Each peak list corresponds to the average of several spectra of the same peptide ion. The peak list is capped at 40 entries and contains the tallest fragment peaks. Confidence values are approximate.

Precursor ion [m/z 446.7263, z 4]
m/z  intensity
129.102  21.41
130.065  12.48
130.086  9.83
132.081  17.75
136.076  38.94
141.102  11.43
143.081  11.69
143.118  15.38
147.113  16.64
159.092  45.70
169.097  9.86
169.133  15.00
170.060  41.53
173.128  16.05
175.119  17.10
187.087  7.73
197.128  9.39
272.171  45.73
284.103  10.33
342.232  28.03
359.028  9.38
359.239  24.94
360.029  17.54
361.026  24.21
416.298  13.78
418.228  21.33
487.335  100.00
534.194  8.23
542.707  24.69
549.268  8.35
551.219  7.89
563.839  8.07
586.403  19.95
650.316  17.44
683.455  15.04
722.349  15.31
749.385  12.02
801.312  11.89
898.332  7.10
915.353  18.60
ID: WNNNRN(+0.98)GEDPVAIRK
Confidence in the match: low
Also possible: WNN(+0.98)NRNGEDPVAIRK (very low); WNNN(+0.98)RNGEDPVAIRK (very low)
Protein match: Succinate dehydrogenase flavoprotein subunit (sdhA, P0AC41); Residues: 447-461
Labelled peaks (best match):
| m/z | ion |
|---|---|
| 129.102 | y1-H2O |
| 130.086 | y1-NH3 |
| 147.113 | y1 |
| 159.092 | Imm-W |
| 284.103 | b2-NH3 |
| 342.232 | y6²⁺ |
| 416.298 | y3 |
| 487.335 | y4 |
| 542.707 | b9-NH3²⁺ |
| 551.219 | b9²⁺ |
| 586.403 | y5 |
| 683.455 | y6 |

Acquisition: Origin (species): Escherichia coli. Fragmentation used: HCD.